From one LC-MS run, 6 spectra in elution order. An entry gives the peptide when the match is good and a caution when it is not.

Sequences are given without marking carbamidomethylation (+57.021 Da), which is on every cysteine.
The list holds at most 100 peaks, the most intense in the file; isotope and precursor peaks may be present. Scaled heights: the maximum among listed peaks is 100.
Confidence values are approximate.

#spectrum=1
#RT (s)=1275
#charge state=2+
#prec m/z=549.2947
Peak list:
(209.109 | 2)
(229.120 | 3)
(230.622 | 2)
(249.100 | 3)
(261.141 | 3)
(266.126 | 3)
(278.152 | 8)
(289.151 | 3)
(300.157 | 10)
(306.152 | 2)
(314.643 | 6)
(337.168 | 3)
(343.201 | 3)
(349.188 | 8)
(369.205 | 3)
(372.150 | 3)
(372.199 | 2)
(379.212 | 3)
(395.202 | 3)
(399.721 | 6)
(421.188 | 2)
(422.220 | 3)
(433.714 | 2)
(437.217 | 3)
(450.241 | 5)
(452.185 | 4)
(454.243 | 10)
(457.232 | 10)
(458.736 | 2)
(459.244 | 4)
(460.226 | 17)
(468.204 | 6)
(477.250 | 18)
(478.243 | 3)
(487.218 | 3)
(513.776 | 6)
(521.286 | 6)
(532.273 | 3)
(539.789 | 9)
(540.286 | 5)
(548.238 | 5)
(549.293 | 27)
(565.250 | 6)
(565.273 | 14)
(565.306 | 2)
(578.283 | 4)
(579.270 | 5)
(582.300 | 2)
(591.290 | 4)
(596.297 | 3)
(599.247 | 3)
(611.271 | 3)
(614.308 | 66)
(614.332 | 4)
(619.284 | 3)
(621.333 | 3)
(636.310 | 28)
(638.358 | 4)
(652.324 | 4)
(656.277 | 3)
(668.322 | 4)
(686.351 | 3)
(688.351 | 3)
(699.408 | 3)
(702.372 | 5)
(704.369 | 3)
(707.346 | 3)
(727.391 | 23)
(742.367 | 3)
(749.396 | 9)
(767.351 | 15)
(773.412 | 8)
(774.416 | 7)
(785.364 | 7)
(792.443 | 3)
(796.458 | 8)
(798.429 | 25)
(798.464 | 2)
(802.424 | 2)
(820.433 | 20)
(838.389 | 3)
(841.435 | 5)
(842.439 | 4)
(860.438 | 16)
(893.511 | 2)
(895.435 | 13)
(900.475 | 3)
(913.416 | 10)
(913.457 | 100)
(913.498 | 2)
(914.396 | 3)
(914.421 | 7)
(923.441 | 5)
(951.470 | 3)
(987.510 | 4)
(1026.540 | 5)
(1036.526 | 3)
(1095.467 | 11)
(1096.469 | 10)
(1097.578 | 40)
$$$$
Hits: {"AIDAIHQAMK": "almost certain"}
Identified fragments:
278.152	y2
349.188	y3
477.250	y4
614.308	y5
727.391	y6
798.429	y7
399.721	y7++
913.457	y8
457.232	y8++
1026.540	y9
513.776	y9++
300.157	b3
621.333	b6
749.396	b7
820.433	b8
951.470	b9
460.226	y4-NH3
802.424	b8-H2O
792.443	a8
549.293	p++
1097.578	p
229.120	int ID
266.126	int HQ
379.212	int IHQ
437.217	int DAIH
468.204	int HQAM

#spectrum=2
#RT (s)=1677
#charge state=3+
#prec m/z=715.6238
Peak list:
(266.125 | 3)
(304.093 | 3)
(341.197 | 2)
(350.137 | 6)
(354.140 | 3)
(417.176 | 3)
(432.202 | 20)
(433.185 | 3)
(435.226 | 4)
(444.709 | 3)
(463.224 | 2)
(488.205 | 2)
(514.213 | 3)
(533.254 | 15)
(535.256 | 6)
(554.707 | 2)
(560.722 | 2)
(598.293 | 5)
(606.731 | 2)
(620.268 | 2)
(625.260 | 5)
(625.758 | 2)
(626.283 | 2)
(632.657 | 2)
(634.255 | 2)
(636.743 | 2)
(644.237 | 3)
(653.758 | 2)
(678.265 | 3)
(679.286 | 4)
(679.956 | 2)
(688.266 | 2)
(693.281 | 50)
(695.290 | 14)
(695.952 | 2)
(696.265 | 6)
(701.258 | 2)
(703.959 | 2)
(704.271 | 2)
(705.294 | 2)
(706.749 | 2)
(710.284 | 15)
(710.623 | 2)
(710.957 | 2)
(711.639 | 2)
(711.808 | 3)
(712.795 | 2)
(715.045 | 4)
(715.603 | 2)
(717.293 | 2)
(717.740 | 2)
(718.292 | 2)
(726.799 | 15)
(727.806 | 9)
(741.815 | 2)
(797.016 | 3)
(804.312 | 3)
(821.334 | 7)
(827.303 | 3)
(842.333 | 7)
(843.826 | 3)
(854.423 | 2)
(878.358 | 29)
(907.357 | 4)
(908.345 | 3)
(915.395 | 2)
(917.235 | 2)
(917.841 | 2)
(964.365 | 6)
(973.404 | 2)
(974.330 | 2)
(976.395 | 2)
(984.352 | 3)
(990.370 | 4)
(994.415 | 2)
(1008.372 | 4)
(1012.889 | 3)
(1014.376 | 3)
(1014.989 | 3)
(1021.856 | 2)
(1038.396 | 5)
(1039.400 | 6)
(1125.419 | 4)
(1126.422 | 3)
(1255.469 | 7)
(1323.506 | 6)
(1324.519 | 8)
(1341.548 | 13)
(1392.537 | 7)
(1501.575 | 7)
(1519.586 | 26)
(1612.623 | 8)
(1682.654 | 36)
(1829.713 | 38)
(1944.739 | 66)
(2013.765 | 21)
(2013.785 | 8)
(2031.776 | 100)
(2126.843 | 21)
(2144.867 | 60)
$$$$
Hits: {"LSDFYQHESCGQCTPCR": "almost certain"}
Identified fragments:
432.202	y3
533.254	y4
693.281	y5
821.334	y6
878.358	y7
1038.396	y8
1125.419	y9
696.265	y11++
1519.586	y12
1682.654	y13
1829.713	y14
1944.739	y15
2031.776	y16
463.224	b4
626.283	b5
634.255	b10++
1324.519	b11
726.799	b12++
1612.623	b13
804.312	y6-NH3
554.707	y9-NH3++
1501.575	y12-H2O
964.365	y15-NH3++
2013.765	y16-H2O
625.260	b10-H2O++
653.758	b11-H2O++
435.226	a4
2144.867	p
266.125	int QH
350.137	int SDF
354.140	int HES
625.758	b10-H2O++ M+1
1039.400	y8 M+1
1126.422	y9 M+1

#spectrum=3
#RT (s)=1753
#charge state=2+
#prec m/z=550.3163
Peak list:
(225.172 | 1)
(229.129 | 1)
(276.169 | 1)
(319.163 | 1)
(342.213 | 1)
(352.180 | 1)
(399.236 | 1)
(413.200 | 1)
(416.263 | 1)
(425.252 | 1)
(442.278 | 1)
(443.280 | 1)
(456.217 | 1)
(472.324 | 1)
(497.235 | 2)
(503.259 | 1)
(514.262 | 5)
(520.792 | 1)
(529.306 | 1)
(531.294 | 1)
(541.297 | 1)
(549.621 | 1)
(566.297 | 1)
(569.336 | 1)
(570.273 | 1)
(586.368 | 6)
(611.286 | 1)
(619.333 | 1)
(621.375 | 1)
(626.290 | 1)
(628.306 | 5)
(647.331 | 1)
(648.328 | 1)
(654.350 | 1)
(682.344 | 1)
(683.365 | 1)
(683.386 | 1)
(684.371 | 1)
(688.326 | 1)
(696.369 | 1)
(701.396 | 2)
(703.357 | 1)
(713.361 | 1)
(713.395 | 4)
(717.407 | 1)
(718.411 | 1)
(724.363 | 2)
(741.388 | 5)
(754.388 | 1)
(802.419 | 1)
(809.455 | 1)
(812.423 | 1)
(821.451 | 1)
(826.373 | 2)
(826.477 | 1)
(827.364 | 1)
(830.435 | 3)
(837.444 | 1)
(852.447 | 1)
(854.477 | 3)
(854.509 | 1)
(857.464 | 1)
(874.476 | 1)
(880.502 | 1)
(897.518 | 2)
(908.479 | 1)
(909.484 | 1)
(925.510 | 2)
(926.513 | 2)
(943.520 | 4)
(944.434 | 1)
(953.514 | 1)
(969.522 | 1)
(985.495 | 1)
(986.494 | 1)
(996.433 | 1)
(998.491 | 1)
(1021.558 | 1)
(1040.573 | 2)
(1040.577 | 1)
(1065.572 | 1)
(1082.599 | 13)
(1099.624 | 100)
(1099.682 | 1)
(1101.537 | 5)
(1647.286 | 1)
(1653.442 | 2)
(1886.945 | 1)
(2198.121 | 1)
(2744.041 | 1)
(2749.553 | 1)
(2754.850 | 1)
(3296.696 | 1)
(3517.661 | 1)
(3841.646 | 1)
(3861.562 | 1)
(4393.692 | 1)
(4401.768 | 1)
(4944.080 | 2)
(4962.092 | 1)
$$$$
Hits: {"RLEDNLLAR": "almost certain"}
Identified fragments:
472.324	y4
586.368	y5
701.396	y6
830.435	y7
943.520	y8
399.236	b3
514.262	b4
628.306	b5
741.388	b6
854.477	b7
925.510	b8
229.129	y2-NH3
342.213	y3-NH3
569.336	y5-NH3
683.386	y6-H2O
812.423	y7-H2O
497.235	b4-NH3
724.363	b6-NH3
837.444	b7-NH3
908.479	b8-NH3
713.395	a6
826.477	a7
897.518	a8
1099.624	p
909.484	b8-NH3 M+1
926.513	b8 M+1

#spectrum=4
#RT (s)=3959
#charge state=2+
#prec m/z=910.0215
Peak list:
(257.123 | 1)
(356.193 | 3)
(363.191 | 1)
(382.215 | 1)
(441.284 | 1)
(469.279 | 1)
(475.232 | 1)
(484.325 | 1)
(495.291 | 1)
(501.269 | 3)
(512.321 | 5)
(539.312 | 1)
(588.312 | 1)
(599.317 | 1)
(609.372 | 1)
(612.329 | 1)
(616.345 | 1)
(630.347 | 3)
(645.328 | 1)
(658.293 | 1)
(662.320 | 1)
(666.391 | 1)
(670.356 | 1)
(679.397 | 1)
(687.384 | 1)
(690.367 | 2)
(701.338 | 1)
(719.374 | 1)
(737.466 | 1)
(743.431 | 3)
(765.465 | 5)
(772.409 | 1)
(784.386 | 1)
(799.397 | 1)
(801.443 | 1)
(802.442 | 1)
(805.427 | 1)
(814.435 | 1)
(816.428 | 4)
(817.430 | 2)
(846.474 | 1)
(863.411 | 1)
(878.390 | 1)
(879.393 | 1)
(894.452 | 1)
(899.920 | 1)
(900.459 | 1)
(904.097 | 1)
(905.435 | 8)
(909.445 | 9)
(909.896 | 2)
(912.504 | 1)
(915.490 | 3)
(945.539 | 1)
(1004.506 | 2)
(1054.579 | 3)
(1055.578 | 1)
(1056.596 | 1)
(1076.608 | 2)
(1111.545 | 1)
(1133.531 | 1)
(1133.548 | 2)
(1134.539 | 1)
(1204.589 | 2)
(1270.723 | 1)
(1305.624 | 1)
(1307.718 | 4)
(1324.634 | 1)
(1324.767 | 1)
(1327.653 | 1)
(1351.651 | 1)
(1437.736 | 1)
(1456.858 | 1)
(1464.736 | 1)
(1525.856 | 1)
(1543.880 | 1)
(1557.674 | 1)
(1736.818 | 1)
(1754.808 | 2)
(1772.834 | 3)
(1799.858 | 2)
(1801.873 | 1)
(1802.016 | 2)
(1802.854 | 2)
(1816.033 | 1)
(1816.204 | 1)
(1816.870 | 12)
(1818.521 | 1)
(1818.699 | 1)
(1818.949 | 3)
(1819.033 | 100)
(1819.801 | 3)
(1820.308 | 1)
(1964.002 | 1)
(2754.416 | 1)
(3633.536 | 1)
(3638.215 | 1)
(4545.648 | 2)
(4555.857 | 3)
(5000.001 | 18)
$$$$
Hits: {"KGVNLPGVPVDLPAVSEK": "about even"}
Identified fragments:
363.191	y3
630.347	y6
743.431	y7
1054.579	y10
1307.718	y13
512.321	b5
609.372	b6
666.391	b7
765.465	b8
1076.608	b11
679.397	b14++
1456.858	b15
1543.880	b16
612.329	y6-H2O
382.215	b4-NH3
495.291	b5-NH3
1525.856	b16-H2O
484.325	a5
737.466	a8
1819.033	p
1055.578	y10 M+1

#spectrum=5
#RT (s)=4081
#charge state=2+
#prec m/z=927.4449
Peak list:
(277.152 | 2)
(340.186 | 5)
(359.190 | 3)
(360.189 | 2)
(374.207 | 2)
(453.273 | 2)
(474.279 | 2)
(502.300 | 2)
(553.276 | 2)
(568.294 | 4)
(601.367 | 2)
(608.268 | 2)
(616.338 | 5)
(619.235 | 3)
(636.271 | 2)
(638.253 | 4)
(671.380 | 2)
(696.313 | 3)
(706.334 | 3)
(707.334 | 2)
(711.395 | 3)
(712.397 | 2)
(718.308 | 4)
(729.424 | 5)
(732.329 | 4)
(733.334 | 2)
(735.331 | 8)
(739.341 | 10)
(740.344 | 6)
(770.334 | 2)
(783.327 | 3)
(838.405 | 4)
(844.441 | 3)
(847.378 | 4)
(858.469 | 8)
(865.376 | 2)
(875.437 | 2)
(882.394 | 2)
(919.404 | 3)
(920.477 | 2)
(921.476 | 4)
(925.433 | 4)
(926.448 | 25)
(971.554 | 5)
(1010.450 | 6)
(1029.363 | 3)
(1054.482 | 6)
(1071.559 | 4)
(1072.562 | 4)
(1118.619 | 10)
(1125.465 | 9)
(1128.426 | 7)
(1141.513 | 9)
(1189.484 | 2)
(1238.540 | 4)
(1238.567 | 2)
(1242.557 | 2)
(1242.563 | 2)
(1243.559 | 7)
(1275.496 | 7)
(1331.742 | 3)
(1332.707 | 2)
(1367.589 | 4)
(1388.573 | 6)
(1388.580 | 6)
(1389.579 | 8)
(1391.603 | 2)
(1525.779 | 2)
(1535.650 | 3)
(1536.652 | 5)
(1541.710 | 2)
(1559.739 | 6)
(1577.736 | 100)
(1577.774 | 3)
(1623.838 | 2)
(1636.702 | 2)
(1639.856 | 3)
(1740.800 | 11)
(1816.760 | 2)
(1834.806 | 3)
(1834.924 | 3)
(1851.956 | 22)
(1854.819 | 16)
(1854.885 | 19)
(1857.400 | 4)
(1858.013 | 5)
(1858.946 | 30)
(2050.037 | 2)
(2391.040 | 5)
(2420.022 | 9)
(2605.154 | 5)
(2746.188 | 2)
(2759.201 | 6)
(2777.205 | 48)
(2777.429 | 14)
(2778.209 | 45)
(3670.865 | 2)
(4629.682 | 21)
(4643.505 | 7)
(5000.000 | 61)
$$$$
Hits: {"LYPLEIDYNNDEVEK": "almost certain"}
Identified fragments:
847.378	y7
1010.450	y8
1125.465	y9
1238.567	y10
1367.589	y11
1577.736	y13
1740.800	y14
277.152	b2
374.207	b3
616.338	b5
729.424	b6
844.441	b7
732.329	y12-NH3++
1559.739	y13-H2O
711.395	b6-H2O
340.186	int PLE
453.273	int PLEI
568.294	int PLEID
712.397	b6-H2O M+1

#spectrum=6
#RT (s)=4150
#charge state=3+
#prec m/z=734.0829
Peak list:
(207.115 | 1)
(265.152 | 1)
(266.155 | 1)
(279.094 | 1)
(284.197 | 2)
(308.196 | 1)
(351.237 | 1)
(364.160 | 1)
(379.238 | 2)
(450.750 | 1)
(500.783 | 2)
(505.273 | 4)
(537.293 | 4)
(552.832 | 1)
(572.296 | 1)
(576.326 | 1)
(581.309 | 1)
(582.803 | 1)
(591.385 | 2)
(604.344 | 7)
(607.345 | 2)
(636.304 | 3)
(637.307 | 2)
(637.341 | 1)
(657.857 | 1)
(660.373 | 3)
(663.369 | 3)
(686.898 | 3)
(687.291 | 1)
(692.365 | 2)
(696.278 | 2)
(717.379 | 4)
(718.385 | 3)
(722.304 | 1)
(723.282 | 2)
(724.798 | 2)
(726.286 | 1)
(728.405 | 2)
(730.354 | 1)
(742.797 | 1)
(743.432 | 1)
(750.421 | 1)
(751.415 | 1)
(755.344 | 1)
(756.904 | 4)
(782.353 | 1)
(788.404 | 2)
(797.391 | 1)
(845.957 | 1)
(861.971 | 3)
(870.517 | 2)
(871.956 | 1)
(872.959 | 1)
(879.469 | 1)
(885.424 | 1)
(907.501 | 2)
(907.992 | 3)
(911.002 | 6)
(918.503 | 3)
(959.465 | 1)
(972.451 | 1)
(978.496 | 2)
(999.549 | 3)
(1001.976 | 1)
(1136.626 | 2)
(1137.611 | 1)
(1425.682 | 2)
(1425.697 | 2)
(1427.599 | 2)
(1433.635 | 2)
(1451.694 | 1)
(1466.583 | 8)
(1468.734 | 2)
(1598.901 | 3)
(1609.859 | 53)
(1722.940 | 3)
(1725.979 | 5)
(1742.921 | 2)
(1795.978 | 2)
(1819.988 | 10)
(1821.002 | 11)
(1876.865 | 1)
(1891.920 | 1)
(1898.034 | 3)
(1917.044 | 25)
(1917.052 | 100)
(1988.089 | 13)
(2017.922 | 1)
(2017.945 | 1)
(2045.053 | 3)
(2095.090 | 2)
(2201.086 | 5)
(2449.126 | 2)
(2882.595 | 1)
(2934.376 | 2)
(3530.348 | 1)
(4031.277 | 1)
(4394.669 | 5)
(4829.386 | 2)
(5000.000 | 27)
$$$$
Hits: {"VIAPPLPPTGPLEISNVSKDR": "almost certain"}
Identified fragments:
505.273	y4
604.344	y5
918.503	y8
657.857	y12++
756.904	y14++
1609.859	y15
1722.940	y16
861.971	y16++
1819.988	y17
1917.044	y18
1988.089	y19
663.369	y19+++
284.197	b3
591.385	b6
450.750	y8-H2O++
572.296	y10-NH3++
728.405	p-NH3+++
308.196	int PPL
379.238	int IAPP
1821.002	y17 M+1

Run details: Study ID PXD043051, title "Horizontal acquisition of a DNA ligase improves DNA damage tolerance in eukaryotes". This one is from Adineta vaga. Conditions of this sample: material: whole animal soluble protein extract. Digestion was done with trypsin. Instrument of acquisition: timsTOF Pro.